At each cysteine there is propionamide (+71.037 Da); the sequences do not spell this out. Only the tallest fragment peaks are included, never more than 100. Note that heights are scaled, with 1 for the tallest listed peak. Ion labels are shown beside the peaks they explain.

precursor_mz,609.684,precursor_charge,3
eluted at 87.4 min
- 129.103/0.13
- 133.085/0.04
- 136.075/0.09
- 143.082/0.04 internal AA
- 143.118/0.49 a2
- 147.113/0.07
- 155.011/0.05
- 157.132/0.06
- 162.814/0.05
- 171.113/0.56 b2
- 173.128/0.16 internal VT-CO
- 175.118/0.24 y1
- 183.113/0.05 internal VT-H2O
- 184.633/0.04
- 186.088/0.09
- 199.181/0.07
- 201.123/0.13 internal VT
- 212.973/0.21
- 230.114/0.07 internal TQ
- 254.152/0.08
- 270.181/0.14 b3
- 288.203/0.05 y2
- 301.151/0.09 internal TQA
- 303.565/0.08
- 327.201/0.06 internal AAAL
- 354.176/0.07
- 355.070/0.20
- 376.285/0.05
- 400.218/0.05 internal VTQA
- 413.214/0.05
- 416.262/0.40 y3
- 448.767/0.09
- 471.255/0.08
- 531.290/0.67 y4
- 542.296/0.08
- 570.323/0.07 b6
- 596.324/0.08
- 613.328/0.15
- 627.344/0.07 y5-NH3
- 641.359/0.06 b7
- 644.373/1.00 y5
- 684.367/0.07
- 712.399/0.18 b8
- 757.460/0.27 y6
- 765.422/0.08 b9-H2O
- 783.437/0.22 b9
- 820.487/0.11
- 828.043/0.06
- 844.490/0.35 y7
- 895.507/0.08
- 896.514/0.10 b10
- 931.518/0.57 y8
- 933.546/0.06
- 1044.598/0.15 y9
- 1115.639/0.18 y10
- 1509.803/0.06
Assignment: AVVTQAAAALSSLLDQLR
Confidence in the match: firm, 99%
Mods: none; Calculated mass: 1826.0262 Da; Protein match: Histone deacetylase 10 (HDAC10, G5E5E4); Taxon: Bos taurus; Observed mass: 1826.030 Da

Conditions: The sample comes from Bos taurus. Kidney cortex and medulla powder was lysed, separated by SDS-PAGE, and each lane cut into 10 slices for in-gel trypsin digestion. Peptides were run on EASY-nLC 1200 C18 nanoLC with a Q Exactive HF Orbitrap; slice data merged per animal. Experimental condition: strain: German Holstein; material: kidney cortex and medulla; medium: total mixed ration, 15% crude protein. The peptides come from proteins digested with trypsin. The data come from Q Exactive HF.